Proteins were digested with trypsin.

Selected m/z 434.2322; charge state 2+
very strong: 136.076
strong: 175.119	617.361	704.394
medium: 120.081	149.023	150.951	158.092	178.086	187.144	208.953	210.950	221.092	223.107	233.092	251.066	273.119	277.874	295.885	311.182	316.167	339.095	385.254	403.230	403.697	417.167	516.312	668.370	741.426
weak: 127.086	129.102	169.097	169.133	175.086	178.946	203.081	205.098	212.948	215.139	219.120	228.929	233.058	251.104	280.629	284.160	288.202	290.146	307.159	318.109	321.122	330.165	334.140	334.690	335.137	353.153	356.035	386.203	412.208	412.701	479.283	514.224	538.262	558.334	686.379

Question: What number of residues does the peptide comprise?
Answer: 7 amino acid residues.

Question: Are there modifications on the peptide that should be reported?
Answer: None to report.

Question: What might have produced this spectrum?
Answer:
1. YSTLLDR - 99%

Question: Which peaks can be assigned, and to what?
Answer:
136.08  Y immonium
158.09  y1-NH3
175.12  y1
187.14  internal TL-CO
215.14  internal TL
223.11  a2
233.09  b2-H2O
251.10  b2
273.12  y2-NH3
290.15  y2
334.14  b3-H2O
386.20  y3-NH3
403.23  y3
516.31  y4
617.36  y5
686.38  y6-H2O
704.39  y6

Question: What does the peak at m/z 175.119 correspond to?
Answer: That peak, m/z 175.119, is y1: the last residue (R), charge 1+.

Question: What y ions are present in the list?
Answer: y1, y2, y3, y4, y5 and y6.

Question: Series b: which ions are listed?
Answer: b2.

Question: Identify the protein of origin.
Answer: Histidine kinase-, DNA gyrase B-, and HSP90-like ATPase (GCM10007049_27340, A0A918UTP6, Echinicola pacifica), residues 685 to 691; the same sequence is also encoded elsewhere (other genes: 1).